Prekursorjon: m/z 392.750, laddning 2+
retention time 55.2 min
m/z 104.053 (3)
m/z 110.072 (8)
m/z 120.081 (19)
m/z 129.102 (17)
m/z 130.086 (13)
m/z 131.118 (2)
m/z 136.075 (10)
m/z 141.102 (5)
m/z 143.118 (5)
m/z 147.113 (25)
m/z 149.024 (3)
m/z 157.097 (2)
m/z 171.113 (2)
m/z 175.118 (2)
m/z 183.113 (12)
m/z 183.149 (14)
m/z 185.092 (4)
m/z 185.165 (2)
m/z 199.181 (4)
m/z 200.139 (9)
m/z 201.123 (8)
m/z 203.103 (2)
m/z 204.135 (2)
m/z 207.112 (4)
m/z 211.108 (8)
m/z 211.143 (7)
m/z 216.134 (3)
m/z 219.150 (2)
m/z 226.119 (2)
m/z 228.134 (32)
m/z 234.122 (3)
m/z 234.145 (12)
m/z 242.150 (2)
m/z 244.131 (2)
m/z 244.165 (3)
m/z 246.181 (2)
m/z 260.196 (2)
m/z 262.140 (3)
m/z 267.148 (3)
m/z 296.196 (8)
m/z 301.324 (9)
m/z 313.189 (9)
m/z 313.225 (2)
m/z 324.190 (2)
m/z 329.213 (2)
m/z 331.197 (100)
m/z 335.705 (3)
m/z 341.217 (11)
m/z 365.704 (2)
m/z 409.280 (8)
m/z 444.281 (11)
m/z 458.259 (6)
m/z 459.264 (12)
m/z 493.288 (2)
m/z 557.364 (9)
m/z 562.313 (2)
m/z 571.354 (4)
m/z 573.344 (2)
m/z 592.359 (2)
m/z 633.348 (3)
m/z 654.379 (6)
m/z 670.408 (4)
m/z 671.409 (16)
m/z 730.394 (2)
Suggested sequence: INLIPSK (0.75); LNILPSK (0.25)
Neutral mass: 783.485 Da
Fragment annotation for the first candidate: 129.102 (y(1)-H2O), 130.086 (y(1)-NH3), 147.113 (y(1)), 157.097 (int(PS-CO)), 183.149 (int(IP-CO)), 185.092 (int(PS)), 200.139 (a(2)), 211.108 (b(2)-NH3), 211.143 (int(IP)), 216.134 (y(2)-H2O), 228.134 (b(2)), 234.145 (y(2)), 313.189 (y(3)-H2O), 313.225 (a(3)), 324.190 (b(3)-NH3), 331.197 (y(3)), 341.217 (b(3)), 444.281 (y(4)), 557.364 (y(5)), 654.379 (y(6)-NH3), 671.409 (y(6))

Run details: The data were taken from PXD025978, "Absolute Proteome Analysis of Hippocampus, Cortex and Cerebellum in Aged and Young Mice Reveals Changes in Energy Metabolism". Source organism: Mus musculus. The sample: strain: C57BL/10J; extract: SDS lysate, MED FASP LysC and trypsin digest. The proteins underwent trypsin digestion. Tandem mass spectra were obtained on Q Exactive HF by means of HCD fragmentation.